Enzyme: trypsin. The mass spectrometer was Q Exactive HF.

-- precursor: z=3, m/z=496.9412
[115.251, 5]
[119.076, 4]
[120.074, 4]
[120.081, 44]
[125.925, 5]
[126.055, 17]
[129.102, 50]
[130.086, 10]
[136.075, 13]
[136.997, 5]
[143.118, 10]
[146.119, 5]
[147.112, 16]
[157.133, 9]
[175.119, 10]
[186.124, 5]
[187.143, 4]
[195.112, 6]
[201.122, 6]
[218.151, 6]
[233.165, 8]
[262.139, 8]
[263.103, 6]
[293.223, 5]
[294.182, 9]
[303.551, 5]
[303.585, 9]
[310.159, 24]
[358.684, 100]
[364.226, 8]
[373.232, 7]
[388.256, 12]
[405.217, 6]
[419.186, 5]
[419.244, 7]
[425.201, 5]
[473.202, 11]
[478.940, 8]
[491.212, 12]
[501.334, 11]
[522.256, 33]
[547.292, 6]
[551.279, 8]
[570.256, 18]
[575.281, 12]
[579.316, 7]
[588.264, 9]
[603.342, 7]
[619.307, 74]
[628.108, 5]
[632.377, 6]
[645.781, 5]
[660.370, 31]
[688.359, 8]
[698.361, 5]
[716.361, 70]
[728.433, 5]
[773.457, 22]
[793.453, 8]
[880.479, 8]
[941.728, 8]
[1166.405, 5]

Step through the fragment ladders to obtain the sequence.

For precursor m/z 496.9412 and charge 3+: neutral mass 1487.802 Da.

Series: y; read from: C-terminus; start: water plus a proton (19.018):
y1 147.112: +128.094 = K
y2 262.139: +115.027 = D
y3 425.201: +163.062 = Y
y4 522.256: +97.055 = P
y5 619.307: +97.051 = P
y6 716.361: +97.054 = P
MH+ exceeds the last y ion by 772.45, corresponding to a stretch that the mass alone does not identify

b ladder from the N-terminus, baseline proton = 1.007:
b(n) 603.342: +602.335 = a stretch that the mass alone does not identify
b(n) 660.370: +57.028 = G
b(n) 773.457: +113.087 = L/I

Putting the steps together: [gap 602.335]GLPPPYDK. This is not a full sequence. L stands for leucine or isoleucine, which have the same mass.

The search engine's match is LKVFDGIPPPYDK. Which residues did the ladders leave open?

Gap 602.335 -> LKVFD (602.343)
Total: 1487.802 Da calculated, 1487.802 Da from the precursor.

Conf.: 99%
Assignments: 120.081 imm F; 129.102 y1-H2O; 130.086 y1-NH3; 136.075 imm Y; 147.112 y1; 195.112 internal PP; 262.139 y2; 263.103 internal FD; 310.159 y5++; 358.684 y6++; 425.201 y3; 473.202 internal PPYD; 522.256 y4; 570.256 internal PPPYD; 603.342 b5; 619.307 y5; 632.377 a6; 660.370 b6; 688.359 y12++; 716.361 y6; 773.457 b7